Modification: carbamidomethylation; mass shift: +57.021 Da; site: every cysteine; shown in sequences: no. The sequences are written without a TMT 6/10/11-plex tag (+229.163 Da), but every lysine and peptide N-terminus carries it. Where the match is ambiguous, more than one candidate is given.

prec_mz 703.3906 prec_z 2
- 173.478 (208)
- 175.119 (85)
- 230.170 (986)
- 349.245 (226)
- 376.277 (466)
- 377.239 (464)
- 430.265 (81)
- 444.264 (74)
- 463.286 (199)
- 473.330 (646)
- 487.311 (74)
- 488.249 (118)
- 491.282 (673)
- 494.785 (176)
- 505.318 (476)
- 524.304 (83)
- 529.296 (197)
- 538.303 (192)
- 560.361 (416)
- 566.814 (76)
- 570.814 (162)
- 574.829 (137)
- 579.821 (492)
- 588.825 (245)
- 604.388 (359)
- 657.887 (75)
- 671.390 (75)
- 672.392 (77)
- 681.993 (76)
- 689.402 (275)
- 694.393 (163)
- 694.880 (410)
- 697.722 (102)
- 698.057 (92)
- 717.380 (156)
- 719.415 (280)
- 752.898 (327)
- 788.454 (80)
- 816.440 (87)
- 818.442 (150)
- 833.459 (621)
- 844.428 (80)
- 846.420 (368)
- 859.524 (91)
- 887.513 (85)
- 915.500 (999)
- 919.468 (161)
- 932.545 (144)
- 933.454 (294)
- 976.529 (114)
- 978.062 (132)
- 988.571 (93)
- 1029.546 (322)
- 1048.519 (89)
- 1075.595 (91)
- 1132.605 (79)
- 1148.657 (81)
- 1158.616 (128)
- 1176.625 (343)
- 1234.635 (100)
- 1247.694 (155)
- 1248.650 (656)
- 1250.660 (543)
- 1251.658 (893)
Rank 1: FNPEESPK
Chance of being right: 0.99
Monoisotopic mass: 1404.7655 Da; Mass error: +0.8 ppm; Matched intensity: 44%; Cleavages seen: 7 of 7; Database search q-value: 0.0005; Measured neutral mass: 1404.767 Da; Residues the ladder does not order: none
Annotation:
- 173.478 (208) none
- 175.119 (85) none
- 230.170 (986) tag ion
- 349.245 (226) a1
- 376.277 (466) y1
- 377.239 (464) b1
- 430.265 (81) none
- 444.264 (74) none
- 463.286 (199) a2
- 473.330 (646) y2
- 487.311 (74) none
- 488.249 (118) none
- 491.282 (673) b2
- 494.785 (176) none
- 505.318 (476) none
- 524.304 (83) none
- 529.296 (197) none
- 538.303 (192) none
- 560.361 (416) y3
- 566.814 (76) none
- 570.814 (162) none
- 574.829 (137) none
- 579.821 (492) none
- 588.825 (245) none
- 604.388 (359) none
- 657.887 (75) none
- 671.390 (75) y4-18
- 672.392 (77) none
- 681.993 (76) none
- 689.402 (275) y4
- 694.393 (163) precursor-18^2
- 694.880 (410) precursor-17^2
- 697.722 (102) none
- 698.057 (92) none
- 717.380 (156) b4
- 719.415 (280) none
- 752.898 (327) none
- 788.454 (80) none
- 816.440 (87) none
- 818.442 (150) y5
- 833.459 (621) none
- 844.428 (80) none
- 846.420 (368) b5
- 859.524 (91) none
- 887.513 (85) none
- 915.500 (999) y6
- 919.468 (161) none
- 932.545 (144) none
- 933.454 (294) b6
- 976.529 (114) none
- 978.062 (132) none
- 988.571 (93) none
- 1029.546 (322) y7
- 1048.519 (89) none
- 1075.595 (91) none
- 1132.605 (79) none
- 1148.657 (81) none
- 1158.616 (128) none
- 1176.625 (343) none
- 1234.635 (100) none
- 1247.694 (155) none
- 1248.650 (656) none
- 1250.660 (543) none
- 1251.658 (893) none

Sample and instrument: Biological source: Chlamydomonas reinhardtii. Conditions of this sample: material: extracellular vesicles from culture medium. The peptides come from proteins digested with trypsin. How were the spectra acquired? On Orbitrap Fusion, using HCD.